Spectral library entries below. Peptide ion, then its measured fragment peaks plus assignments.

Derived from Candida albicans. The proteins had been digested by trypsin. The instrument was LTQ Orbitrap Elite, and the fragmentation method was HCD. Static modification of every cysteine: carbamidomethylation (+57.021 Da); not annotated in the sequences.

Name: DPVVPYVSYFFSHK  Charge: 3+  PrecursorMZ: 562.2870
100.11	95	?
101.07	71	?
102.06	67	?
110.07	253	immonium H
120.08	999	immonium F
129.10	188	y1-H2O
130.07	60	?
130.09	98	y1-NH3
136.08	570	immonium Y
147.11	182	y1
157.13	246	?
159.09	137	?
169.13	85	?
173.13	73	?
175.12	211	?
181.10	143	?
183.15	57	?
183.19	272	?
185.09	156	a2
185.13	172	?
185.17	112	?
187.15	75	?
191.12	62	?
197.13	116	?
201.12	132	?
207.11	117	?
211.18	199	?
213.09	142	b2
213.16	85	?
219.11	77	?
223.11	87	?
233.13	216	?
233.17	59	?
239.18	80	?
240.13	60	?
244.17	167	?
261.12	238	?
266.16	66	y2-H2O
284.17	122	y2
312.16	264	b3
332.20	125	?
360.19	93	internal-VPY
371.21	103	y3
408.22	55	?
411.23	100	b4
518.27	111	y4
522.31	53	?
582.31	156	?
609.34	227	?
618.36	103	?
648.40	53	?
665.34	106	y5
677.35	91	?
695.39	57	?
722.42	160	?
726.39	58	?
726.89	63	?
793.46	176	?
794.47	74	?
831.48	74	?
885.55	183	?
915.44	152	y7
940.53	138	?
1014.51	105	y8
Match probability: 99%

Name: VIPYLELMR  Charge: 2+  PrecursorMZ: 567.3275
101.07	163	?
102.06	86	immonium E
110.07	443	?
113.07	93	?
120.08	822	?
129.10	431	?
130.07	106	?
130.09	171	?
132.08	145	?
136.08	644	immonium Y
141.10	63	?
141.14	190	?
147.11	303	?
159.09	999	?
159.11	182	?
169.13	253	?
170.06	72	?
171.09	88	?
173.13	111	?
175.12	430	y1
183.15	272	?
185.17	464	a2
187.11	72	?
197.13	304	?
199.18	97	?
201.12	129	?
211.15	200	?
213.16	112	b2
217.14	141	?
227.10	70	?
228.14	66	?
233.13	550	?
234.13	65	?
245.13	76	?
251.15	84	?
261.12	367	?
283.14	85	?
347.19	94	?
351.21	70	?
357.25	68	?
366.18	156	?
408.19	161	?
419.25	99	y3
427.20	94	?
461.25	114	y7++
479.22	66	?
494.26	146	?
541.26	101	?
548.29	154	y4
558.29	96	?
559.28	68	?
574.28	156	?
608.27	64	?
657.33	71	?
661.38	458	y5
687.36	107	?
697.34	79	?
754.38	380	?
777.42	94	?
810.43	95	?
816.44	85	?
824.44	381	y6
921.49	470	y7
929.53	102	?
Match probability: 99%

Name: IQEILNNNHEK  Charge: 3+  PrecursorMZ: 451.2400
101.07	165	immonium Q
102.06	652	immonium E
104.05	252	?
110.07	476	immonium H
120.08	221	?
129.07	203	?
129.10	999	y1-H2O
130.09	416	y1-NH3
131.12	247	?
136.08	214	?
147.11	700	y1
158.09	129	?
169.10	98	?
171.11	118	?
175.12	629	?
183.15	94	?
185.09	110	?
186.13	122	?
197.09	95	?
197.13	247	?
199.18	141	?
203.07	96	?
212.10	121	?
213.09	101	?
214.12	550	?
215.14	449	?
225.12	106	b2-NH3
230.12	116	?
240.10	191	?
241.08	139	?
242.15	177	b2
243.14	97	?
244.17	136	?
249.16	160	?
258.11	218	?
278.15	287	?
313.19	145	?
331.20	195	?
339.20	92	?
350.71	102	?
371.20	150	b3
384.23	109	?
409.20	143	?
413.22	162	y3
417.22	311	?
430.23	177	?
434.24	107	?
441.71	95	?
453.28	116	?
516.29	292	?
518.30	95	?
538.24	123	?
559.27	125	?
587.33	444	?
641.31	147	y5
649.27	121	?
666.30	98	?
686.40	227	?
738.32	170	y6-NH3
755.35	345	y6
851.41	109	y7-NH3
868.43	260	y7
879.46	143	?
882.46	287	?
Match probability: 99%

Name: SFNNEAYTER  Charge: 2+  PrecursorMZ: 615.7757
102.06	131	immonium E
110.07	107	?
120.08	365	immonium F
129.10	259	?
130.09	83	?
132.10	52	?
136.08	71	immonium Y
147.11	174	?
157.06	39	?
162.09	69	?
173.13	92	?
175.07	70	?
175.12	322	y1
184.07	47	?
185.06	76	?
185.13	97	?
187.07	80	?
199.07	42	?
201.12	48	?
203.07	66	?
207.11	999	a2
212.07	54	?
215.07	60	?
218.15	75	?
229.09	59	internal-NN
235.11	152	b2
244.09	57	internal-NE
244.17	94	?
245.08	55	?
257.16	49	?
258.15	40	?
262.12	53	internal-FN
284.09	76	?
284.20	147	?
289.19	67	?
304.16	59	y2
313.19	78	?
314.10	61	?
331.24	51	?
341.22	46	?
345.22	54	?
358.14	47	internal-NNE
367.13	95	?
385.14	112	?
405.21	167	y3
415.15	39	?
428.22	46	?
456.18	62	?
502.30	52	?
550.28	49	?
557.27	46	?
568.28	279	y4
609.28	42	?
618.35	199	?
628.35	53	?
639.31	435	y5
688.35	161	?
750.34	47	y6-H2O
759.44	110	?
768.36	177	y6
830.48	64	?
882.40	193	y7
979.42	136	y8-NH3
996.44	307	y8
Match probability: 99%

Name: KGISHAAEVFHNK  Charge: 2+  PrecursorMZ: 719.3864
101.07	110	?
110.07	999	immonium H
120.08	74	immonium F
129.10	603	y1-H2O
130.09	112	y1-NH3
136.08	226	?
147.11	221	y1
157.10	83	?
166.06	158	?
175.12	80	?
181.10	69	?
215.14	62	?
216.10	65	?
225.10	172	internal-SH
226.12	147	?
228.12	63	?
244.13	208	y2-NH3
252.11	107	internal-HN
253.10	114	?
258.15	224	internal-GIS
261.16	342	y2
273.14	103	?
275.17	64	?
276.16	103	?
281.20	67	b3-H2O
284.10	127	?
299.21	63	b3
301.13	295	?
338.19	68	internal-ISH
343.24	58	?
345.18	83	?
391.19	101	?
398.22	181	y3
498.73	69	?
500.76	85	?
503.71	64	?
505.30	95	b5-H2O
523.31	93	b5
545.29	93	y4
575.32	77	?
589.82	63	?
594.34	80	b6
611.26	96	?
620.27	90	?
636.77	183	?
646.34	113	b12++
646.84	107	y12-NH3++
655.34	202	y12++
702.37	79	?
710.38	80	precursor-H2O++
710.88	134	precursor-NH3++
794.43	83	b8
844.44	109	y7
893.49	161	b9
915.48	164	y8
935.47	119	?
1000.51	201	?
1040.56	256	b10
1041.58	131	?
1052.54	75	y9
1135.48	143	?
1139.57	87	y10
1177.62	67	b11
1178.62	83	b11 13C
Match probability: 99%

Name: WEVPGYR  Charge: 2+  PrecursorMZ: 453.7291
101.07	44	?
110.07	74	?
112.09	42	immonium R-NH3
115.09	28	?
120.08	737	?
129.10	90	?
130.07	306	?
130.09	30	?
132.08	219	?
136.08	113	immonium Y
147.11	47	?
155.08	71	internal-PG
157.13	32	?
158.09	92	y1-NH3
159.09	649	immonium W
170.06	748	?
175.12	281	y1
184.11	116	?
185.13	33	?
185.17	29	?
187.09	37	?
187.15	31	?
199.18	33	?
200.10	34	?
201.12	34	?
213.09	30	?
216.10	358	?
225.10	97	?
233.17	582	?
242.15	37	?
243.11	40	?
244.17	91	?
246.63	88	y4++
253.10	54	?
261.16	213	?
270.13	34	?
271.11	84	?
288.14	237	a2
299.10	240	?
313.19	45	?
316.13	437	b2
318.15	53	internal-PGY
321.16	117	y2-NH3
335.17	35	?
338.18	62	y2
370.18	34	?
378.18	35	y3-NH3
395.21	71	y3
432.23	34	?
435.34	29	?
466.24	89	?
475.23	269	y4-NH3
492.26	999	y4
537.28	386	?
555.32	73	?
573.32	28	?
574.30	44	y5-NH3
591.33	476	y5
633.34	28	?
650.37	785	?
702.36	127	y6-H2O
720.37	408	y6
775.38	61	?
797.44	261	?
Match probability: 99%